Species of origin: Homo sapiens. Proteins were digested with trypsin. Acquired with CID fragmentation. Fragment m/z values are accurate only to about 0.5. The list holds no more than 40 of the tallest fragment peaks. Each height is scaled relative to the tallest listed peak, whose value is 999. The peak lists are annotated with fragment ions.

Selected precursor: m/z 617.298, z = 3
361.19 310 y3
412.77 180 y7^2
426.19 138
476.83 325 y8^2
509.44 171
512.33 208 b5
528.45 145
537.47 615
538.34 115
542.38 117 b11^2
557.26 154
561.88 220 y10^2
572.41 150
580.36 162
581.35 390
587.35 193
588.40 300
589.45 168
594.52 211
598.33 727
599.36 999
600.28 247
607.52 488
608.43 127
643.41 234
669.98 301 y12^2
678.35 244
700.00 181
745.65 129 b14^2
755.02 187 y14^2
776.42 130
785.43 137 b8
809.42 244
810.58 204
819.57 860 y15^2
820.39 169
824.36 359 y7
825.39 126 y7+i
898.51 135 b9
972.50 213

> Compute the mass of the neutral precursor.
(m/z − 1.00728) × 3 = 1848.872 Da.

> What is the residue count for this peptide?
Length: 17 residues.

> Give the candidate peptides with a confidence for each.
#1 VIEGLDTGLQGM[Oxidation]C[Carbamidomethyl]VGER (confident, 99%)

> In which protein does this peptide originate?
Peptidyl-prolyl cis-trans isomerase FKBP10 (FKBP10, Q96AY3), residues 435 to 451.

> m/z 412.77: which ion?
m/z 412.77 is y7^2: the last 7 residues (GMCVGER), charge 2+.

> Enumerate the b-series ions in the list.
b5, b8, b9, b11 and b14.

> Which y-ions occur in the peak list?
y3, y7, y8, y10, y12, y14 and y15.